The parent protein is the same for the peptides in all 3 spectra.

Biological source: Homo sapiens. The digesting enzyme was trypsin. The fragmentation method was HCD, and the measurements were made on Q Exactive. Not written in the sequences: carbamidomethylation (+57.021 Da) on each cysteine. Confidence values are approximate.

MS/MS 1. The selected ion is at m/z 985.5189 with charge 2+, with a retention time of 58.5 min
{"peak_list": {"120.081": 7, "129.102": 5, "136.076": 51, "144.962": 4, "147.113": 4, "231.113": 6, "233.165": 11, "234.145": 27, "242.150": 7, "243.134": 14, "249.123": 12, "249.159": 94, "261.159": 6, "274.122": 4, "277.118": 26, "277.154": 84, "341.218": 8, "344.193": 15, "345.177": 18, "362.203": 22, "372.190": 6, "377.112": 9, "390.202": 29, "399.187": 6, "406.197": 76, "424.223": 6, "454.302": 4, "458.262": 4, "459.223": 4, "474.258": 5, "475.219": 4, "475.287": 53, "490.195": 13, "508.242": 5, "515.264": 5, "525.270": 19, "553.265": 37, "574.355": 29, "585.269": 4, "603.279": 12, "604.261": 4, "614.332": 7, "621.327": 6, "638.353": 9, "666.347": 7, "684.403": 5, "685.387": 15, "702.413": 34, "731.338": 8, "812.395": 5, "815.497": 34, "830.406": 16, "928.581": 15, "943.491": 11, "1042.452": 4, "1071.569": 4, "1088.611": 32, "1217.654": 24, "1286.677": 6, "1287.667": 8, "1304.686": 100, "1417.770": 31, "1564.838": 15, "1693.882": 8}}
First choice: YLEFISECIIQVLQSK, very high, 99%
Peak annotations:
147.11: y1
234.15: y2
362.20: y3
475.29: y4
574.36: y5
702.41: y6
815.50: y7
928.58: y8
1088.61: y9
1217.65: y10
1304.69: y11
1417.77: y12
1564.84: y13
1693.88: y14
277.15: b2
406.20: b3
553.27: b4
666.35: b5
1042.45: b8
129.10: y1-H2O
344.19: y3-H2O
345.18: y3-NH3
458.26: y4-NH3
684.40: y6-H2O
685.39: y6-NH3
1286.68: y11-H2O
1287.67: y11-NH3
249.16: a2
525.27: a4
638.35: a5
233.17: FI-CO internal
242.15: IQ internal
243.13: LE internal
249.12: EF-CO internal
261.16: FI internal
274.12: CI internal
277.12: EF internal
341.22: IQV internal
372.19: LEF-H2O internal
377.11: SEC internal
390.20: LEF internal
454.30: IIQV internal
490.20: ISEC internal
515.26: CIIQ internal
120.08: immonium F
136.08: immonium Y

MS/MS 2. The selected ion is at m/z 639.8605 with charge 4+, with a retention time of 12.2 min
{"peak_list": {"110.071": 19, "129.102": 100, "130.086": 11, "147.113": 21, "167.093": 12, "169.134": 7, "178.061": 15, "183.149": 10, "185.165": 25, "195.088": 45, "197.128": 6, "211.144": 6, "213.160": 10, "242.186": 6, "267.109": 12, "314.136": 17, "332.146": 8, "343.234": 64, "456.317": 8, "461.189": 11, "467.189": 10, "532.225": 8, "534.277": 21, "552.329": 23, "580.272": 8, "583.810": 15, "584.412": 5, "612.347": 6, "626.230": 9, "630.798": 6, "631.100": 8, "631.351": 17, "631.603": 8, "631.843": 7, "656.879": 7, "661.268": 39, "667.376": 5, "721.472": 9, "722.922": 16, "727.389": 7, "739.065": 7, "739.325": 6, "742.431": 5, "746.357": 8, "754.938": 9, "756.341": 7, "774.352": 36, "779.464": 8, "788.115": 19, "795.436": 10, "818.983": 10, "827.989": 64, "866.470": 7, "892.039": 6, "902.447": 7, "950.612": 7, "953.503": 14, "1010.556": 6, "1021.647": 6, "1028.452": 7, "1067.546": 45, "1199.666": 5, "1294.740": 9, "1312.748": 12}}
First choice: GHHEAEIKPLAQSHATKHKIPVK, very high, 99%
Peak annotations:
147.11: y1
343.23: y3
456.32: y4
584.41: y5
721.47: y6
950.61: y8
1021.65: y9
722.92: y13 2+
779.46: y14 2+
827.99: y15 2+
552.33: y15 3+
892.04: y16 2+
742.43: y20 3+
788.12: y21 3+
195.09: b2
332.15: b3
461.19: b4
532.23: b5
661.27: b6
774.35: b7
902.45: b8
129.10: y1-H2O
130.09: y1-NH3
818.98: y15-H2O 2+
314.14: b3-H2O
756.34: b7-H2O
167.09: a2
746.36: a7
169.13: PV-CO internal
183.15: PL-CO internal
197.13: PV internal
211.14: PL internal
242.19: IK internal
267.11: HE internal
467.19: HEAE internal
110.07: immonium H

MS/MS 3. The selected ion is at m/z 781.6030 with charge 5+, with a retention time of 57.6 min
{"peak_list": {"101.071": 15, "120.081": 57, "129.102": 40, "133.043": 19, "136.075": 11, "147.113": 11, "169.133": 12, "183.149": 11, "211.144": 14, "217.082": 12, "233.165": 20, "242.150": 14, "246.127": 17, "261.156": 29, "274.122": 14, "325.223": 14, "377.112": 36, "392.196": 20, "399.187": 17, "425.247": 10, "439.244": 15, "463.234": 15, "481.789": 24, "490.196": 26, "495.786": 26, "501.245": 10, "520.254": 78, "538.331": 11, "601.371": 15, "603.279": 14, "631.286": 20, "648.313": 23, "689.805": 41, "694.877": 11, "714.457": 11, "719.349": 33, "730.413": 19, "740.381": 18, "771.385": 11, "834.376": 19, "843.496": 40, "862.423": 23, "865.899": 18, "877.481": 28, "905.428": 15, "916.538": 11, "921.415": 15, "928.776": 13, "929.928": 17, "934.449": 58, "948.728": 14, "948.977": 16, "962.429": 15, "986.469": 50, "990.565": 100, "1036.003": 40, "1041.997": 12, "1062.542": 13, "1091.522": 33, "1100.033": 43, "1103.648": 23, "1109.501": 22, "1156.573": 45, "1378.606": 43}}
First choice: IPVKYLEFISECIIQVLQSKHPGDFGADAQGAMNK, very high, 99%
Peak annotations:
147.11: y1
261.16: y2
392.20: y3
463.23: y4
520.25: y5
648.31: y6
719.35: y7
834.38: y8
962.43: y10
1109.50: y11
1378.61: y14
689.81: y14 2+
865.90: y17 2+
929.93: y18 2+
986.47: y19 2+
1036.00: y20 2+
1100.03: y21 2+
1156.57: y22 2+
771.39: y22 3+
862.42: y24 3+
934.45: y26 3+
211.14: b2
601.37: b5
714.46: b6
843.50: b7
990.57: b8
495.79: b8 2+
1103.65: b9
740.38: b12 2+
1062.54: b28 3+
129.10: y1-H2O
631.29: y6-NH3
921.42: y18-NH3 2+
1091.52: y21-NH3 2+
183.15: a2
217.08: SE internal
242.15: IQ internal
246.13: CI-CO internal
274.12: CI internal
325.22: PVK internal
377.11: SEC internal
490.20: ISEC internal
730.41: PVKYLE internal
101.07: immonium Q
120.08: immonium F
133.04: immonium C(cam)
136.08: immonium Y

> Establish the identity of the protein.
Myoglobin (MB, P02144).

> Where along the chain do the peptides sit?
GHHEAEIKPLAQSHATKHKIPVK (81-103), IPVKYLEFISECIIQVLQSKHPGDFGADAQGAMNK (100-134), YLEFISECIIQVLQSK (104-119).

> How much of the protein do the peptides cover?
In residues: 54 of 154, or 35%.